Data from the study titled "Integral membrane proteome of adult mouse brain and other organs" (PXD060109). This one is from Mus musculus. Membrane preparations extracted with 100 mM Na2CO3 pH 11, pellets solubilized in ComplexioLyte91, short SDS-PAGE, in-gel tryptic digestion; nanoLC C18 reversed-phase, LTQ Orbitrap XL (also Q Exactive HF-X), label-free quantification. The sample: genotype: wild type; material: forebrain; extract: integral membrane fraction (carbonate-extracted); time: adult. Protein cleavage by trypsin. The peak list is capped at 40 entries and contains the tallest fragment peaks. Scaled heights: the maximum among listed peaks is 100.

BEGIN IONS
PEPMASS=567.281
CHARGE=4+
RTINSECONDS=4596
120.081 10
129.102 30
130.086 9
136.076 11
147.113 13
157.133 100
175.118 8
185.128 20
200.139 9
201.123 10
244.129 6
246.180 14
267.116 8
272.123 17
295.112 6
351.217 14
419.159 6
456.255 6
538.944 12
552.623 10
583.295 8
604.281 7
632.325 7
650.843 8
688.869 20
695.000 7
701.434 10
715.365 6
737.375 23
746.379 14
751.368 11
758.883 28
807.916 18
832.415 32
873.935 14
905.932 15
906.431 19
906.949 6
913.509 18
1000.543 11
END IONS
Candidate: AIDGVM[Oxidation]FSEGDKSPDGRIEVK, 99%
Formula: C96H156N26O35S | Calculated mass: 2265.0947 Da | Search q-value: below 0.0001 | Protein's organism: Mus musculus | Residues whose order the peaks leave open: A1-I2, D3-V5, G10-K12, P14-D15, G16-E19
Fragment ions:
y(1) 147.11
y(2) 246.18
y(6) 701.43
y(6)^2+ 351.22
y(8) 913.51
y(9) 1000.54
y(12)^2+ 650.84
y(13)^2+ 715.37
y(14)^2+ 758.88
y(15)^2+ 832.42
y(16)^2+ 905.93
b(2) 185.13
y(1)-H2O 129.10
y(1)-NH3 130.09
y(16)-CH4SO^2+ 873.94
a(2) 157.13
internal-DK 244.13
internal-M[Oxidation]F-CO 267.12
internal-DGV 272.12
internal-M[Oxidation]F 295.11
internal-DGVM[Oxidation] 419.16
internal-GRIE 456.26
imm. F 120.08
y(16)^2+ iso1 906.43